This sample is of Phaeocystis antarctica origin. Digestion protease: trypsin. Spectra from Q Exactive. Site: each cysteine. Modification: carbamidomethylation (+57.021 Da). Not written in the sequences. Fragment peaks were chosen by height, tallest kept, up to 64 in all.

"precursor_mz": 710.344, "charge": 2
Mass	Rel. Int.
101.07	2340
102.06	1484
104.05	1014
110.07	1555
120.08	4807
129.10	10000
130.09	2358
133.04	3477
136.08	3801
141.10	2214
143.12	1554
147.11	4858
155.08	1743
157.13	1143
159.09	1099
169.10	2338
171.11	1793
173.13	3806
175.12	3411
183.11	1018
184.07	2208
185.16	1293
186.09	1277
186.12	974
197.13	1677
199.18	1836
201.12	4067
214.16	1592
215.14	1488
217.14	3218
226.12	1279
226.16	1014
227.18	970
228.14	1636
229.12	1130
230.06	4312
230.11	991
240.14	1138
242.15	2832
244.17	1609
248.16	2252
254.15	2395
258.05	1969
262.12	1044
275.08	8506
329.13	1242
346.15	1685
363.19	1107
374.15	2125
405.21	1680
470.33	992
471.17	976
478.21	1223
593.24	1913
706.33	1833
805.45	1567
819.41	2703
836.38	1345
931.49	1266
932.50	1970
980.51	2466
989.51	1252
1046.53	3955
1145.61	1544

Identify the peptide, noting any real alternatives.
1. CNVGGILLDDDTK (confidence 99%)

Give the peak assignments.
129.10 -> y1-H2O+, 275.08 -> b2+, 147.11 -> y1+, 1046.53 -> y10+, 133.04 -> a1+, 819.41 -> y7+, 130.09 -> y1-NH3+, 248.16 -> y2+, 374.15 -> b3+, 932.50 -> y8+, 258.05 -> b2-NH3+, 593.24 -> y5+, 706.33 -> y6+, 346.15 -> a3+, 228.14 -> int GGI, 1145.61 -> y11+, 989.51 -> y9+, 478.21 -> y4+, 363.19 -> y3+, 471.17 -> b5-NH3+

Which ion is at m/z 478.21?
The ion y4+ accounts for m/z 478.21: the last 4 residues (DDTK), charge 1+.

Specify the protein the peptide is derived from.
Peptidase S9 prolyl oligopeptidase catalytic domain-containing protein (PANT1444_LOCUS16747, A0A7S0HU05), residues 206 to 218.